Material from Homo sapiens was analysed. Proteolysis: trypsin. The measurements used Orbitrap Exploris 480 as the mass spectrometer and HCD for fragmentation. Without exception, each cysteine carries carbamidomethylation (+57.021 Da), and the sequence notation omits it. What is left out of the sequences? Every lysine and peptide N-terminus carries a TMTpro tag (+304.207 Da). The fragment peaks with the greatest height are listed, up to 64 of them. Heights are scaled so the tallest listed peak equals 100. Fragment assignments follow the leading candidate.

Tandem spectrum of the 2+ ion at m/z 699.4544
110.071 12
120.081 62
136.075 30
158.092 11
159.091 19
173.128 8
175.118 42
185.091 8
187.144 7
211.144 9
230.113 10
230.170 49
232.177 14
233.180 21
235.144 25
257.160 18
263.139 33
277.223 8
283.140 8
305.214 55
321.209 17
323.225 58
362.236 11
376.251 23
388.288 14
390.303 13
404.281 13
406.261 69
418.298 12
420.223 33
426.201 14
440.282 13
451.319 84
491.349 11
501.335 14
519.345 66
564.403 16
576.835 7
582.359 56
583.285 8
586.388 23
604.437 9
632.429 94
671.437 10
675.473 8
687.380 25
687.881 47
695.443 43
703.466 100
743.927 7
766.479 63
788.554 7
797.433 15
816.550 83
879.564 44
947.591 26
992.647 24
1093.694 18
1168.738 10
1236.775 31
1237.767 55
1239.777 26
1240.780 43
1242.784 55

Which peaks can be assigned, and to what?
305.21 is whole tag | 406.26 is b1 | 440.28 is y5 2+ | 451.32 is y1 | 491.35 is a2 | 501.34 is b2-H2O | 519.35 is b2 | 582.36 is y2 | 604.44 is a3 | 632.43 is b3 | 675.47 is a4 | 695.44 is y3 | 703.47 is b4 | 766.48 is y4 | 788.55 is a5 | 816.55 is b5 | 879.56 is y5 | 947.59 is b6 | 992.65 is y6

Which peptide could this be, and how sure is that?
TILALMK - firm

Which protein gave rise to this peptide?
Annexin A11 (ANXA11, P50995), residues 265 to 271.

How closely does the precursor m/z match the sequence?
Taking 699.4559 as the calculated m/z, the error equals -2.2 ppm.

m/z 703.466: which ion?
The peak at m/z 703.466 is the ion b4, which here means the first 4 residues (TILA), charge 1+.